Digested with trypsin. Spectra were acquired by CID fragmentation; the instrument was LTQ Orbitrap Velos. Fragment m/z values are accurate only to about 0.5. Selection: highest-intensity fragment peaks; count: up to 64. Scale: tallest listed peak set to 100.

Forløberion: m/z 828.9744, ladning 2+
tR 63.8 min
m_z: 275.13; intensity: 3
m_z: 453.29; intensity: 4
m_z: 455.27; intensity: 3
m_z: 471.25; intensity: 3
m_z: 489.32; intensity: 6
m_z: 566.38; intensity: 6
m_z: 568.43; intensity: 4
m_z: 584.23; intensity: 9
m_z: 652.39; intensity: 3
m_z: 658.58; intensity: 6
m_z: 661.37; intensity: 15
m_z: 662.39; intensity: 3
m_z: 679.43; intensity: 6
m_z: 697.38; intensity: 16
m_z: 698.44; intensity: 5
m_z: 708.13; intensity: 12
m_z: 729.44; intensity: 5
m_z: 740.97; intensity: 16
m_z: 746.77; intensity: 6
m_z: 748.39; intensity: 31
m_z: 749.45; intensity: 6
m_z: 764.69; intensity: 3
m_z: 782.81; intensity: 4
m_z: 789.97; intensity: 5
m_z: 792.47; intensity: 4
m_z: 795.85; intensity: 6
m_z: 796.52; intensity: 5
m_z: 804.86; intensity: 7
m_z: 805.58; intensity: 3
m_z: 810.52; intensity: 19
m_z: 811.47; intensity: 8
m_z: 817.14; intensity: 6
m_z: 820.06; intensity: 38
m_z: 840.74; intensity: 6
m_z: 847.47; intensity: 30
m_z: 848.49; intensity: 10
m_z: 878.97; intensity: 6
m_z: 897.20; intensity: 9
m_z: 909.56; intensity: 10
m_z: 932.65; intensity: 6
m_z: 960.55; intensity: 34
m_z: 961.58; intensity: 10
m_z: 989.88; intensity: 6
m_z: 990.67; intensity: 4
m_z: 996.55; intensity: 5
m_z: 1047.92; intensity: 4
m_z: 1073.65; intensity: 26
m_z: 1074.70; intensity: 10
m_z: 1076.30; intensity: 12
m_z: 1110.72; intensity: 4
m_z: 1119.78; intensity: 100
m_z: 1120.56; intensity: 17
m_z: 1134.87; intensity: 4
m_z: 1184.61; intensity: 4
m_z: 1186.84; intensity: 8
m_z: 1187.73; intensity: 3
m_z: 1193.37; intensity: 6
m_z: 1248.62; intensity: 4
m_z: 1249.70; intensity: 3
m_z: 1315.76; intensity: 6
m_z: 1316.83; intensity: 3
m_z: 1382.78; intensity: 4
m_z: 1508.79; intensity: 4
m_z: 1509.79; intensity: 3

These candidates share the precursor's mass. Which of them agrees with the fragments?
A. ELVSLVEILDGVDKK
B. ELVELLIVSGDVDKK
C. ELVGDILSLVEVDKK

B. Matched b and y ions stand at 9 for A, 19 for B and 7 for C.

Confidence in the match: confident
Peak assignments: 275.13 (y2), 453.29 (b4-H2O), 471.25 (b4), 489.32 (y4), 566.38 (b5-H2O), 584.23 (b5), 658.58 (y12^2), 661.37 (y6), 662.39 (y6+i), 679.43 (b6-H2O), 697.38 (b6), 698.44 (b6+i), 708.13 (y13^2), 748.39 (y7), 749.45 (y7+i), 764.69 (y14^2), 792.47 (b7-H2O), 810.52 (b7), 811.47 (b7+i), 820.06 (precursor-H2O^2), 847.47 (y8), 848.49 (y8+i), 909.56 (b8), 960.55 (y9), 961.58 (y9+i), 996.55 (b9), 1073.65 (y10), 1074.70 (y10+i), 1186.84 (y11), 1187.73 (y11+i), 1315.76 (y12), 1316.83 (y12+i), 1382.78 (b13)